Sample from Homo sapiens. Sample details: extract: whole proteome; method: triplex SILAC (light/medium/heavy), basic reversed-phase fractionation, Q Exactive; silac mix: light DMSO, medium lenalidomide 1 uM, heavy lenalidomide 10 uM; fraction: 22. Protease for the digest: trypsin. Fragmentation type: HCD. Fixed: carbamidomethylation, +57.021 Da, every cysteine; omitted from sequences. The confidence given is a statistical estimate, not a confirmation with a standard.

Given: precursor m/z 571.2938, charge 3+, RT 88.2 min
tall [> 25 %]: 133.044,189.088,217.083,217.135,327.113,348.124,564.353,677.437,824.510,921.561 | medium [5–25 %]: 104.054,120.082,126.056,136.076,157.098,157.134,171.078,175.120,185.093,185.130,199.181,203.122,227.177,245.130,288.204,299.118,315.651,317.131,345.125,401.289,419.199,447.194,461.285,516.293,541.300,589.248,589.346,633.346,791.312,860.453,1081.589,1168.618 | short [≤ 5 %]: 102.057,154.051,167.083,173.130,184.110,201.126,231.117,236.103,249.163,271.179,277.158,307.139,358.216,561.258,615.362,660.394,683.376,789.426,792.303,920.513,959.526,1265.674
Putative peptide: SEMVPSCPFIYIIR (confidence 0.99)
Theoretical neutral mass: 1710.8473 Da
Precursor error: +7.1 ppm
Protein match: Nuclear pore complex protein Nup85 (NUP85, Q9BW27)
Position in protein: 45-58
Neutral mass: 1710.860 Da
Stretches of unproven order: S1-E2
Identified fragments: [(102.057, "Imm-E"), (104.054, "Imm-M"), (120.082, "Imm-F"), (133.044, "Imm-C(cam)"), (136.076, "Imm-Y"), (157.098, "internal-PS-28"), (167.083, "internal-PS-18"), (175.120, "y1"), (185.093, "internal-PS"), (189.088, "a2"), (199.181, "internal-II-28"), (203.122, "internal-MV-28"), (217.083, "b2"), (217.135, "internal-PF-28"), (227.177, "internal-II"), (231.117, "internal-MV"), (245.130, "internal-PF"), (249.163, "internal-IY-28"), (271.179, "y2-17"), (277.158, "internal-IY"), (288.204, "y2"), (327.113, "internal-PSC-18"), (345.125, "internal-PSC"), (348.124, "b3"), (358.216, "internal-PFI"), (401.289, "y3"), (419.199, "a4"), (447.194, "b4"), (461.285, "y7(2+)"), (541.300, "y8(2+)"), (564.353, "y4"), (589.248, "internal-PSCPF"), (633.346, "y10(2+)"), (677.437, "y5"), (791.312, "b7"), (824.510, "y6"), (921.561, "y7"), (1081.589, "y8"), (1168.618, "y9"), (1265.674, "y10")]